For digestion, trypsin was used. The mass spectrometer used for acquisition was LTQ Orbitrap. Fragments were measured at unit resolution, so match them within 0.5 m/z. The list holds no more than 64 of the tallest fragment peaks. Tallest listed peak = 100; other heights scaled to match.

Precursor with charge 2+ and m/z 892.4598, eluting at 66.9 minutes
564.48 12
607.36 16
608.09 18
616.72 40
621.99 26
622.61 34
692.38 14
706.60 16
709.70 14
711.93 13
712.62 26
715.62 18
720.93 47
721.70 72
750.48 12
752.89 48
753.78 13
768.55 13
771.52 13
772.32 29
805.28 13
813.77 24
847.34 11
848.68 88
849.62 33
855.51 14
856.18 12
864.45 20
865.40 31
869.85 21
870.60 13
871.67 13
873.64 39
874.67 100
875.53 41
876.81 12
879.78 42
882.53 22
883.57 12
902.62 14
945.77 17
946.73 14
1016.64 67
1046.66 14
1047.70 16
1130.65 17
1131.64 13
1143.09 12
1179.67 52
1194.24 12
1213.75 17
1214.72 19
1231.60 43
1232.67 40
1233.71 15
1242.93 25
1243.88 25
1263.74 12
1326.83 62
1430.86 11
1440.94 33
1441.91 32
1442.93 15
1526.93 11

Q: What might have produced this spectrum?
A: KETVFYNPIQQFNR
Probability correct: 99%

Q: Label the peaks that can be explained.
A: y4 (564.48), y5 +Q (692.38), y7 +PI (902.62), y8 +N (1016.64), y9 +Y (1179.67), y10 +F (1326.83), y12 +TV (1526.93), b6 (768.55), b7 +N (882.53), b6-H2O (750.48), b7-H2O (864.45)

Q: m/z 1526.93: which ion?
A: What appears at m/z 1526.93 is y12, namely the last 12 residues (TVFYNPIQQFNR), charge 1+.

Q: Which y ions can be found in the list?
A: y4, y5, y7, y8, y9, y10 and y12.

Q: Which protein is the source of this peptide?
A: tRNA (guanine(26)-N(2))-dimethyltransferase, mitochondrial (TRM1, P15565), residues 57 to 70.